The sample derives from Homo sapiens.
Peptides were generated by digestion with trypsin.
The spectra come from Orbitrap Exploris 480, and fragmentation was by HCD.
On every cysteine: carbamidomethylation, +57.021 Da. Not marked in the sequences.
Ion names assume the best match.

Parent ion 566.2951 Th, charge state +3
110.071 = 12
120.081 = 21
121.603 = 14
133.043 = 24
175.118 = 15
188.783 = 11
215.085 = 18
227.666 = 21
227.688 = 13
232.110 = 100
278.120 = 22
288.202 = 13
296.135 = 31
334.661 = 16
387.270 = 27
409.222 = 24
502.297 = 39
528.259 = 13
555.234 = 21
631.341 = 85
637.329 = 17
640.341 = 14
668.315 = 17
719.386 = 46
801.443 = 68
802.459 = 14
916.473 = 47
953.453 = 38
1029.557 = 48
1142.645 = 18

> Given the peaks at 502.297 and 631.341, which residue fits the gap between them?
Gap: 129.044 | Match: glutamate (E) | Residue mass: 129.043

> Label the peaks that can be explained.
  232.110 a2
  631.341 y5
  801.443 y7
  1029.557 y9
  916.473 y8
  719.386 y13^2
  502.297 y4
  953.453 b9
  296.135 internal ASH
  387.270 y3
  133.043 a1
  278.120 b5^2
  555.234 b5
  1142.645 y10
  668.315 b6
  334.661 b6^2
  175.118 y1
  288.202 y2
  110.071 imm(H)

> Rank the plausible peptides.
CVASHLLDGLEDVLR
Certainty: 99%

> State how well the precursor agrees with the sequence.
Theoretical m/z 566.2944; mass error +1.2 ppm.

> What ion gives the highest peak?
That peak, m/z 232.110, is a2: the first 2 residues (CV), charge 1+, minus CO.

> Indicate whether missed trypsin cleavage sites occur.
It has none.

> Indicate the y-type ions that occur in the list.
y1, y2, y3, y4, y5, y7, y8, y9, y10 and y13.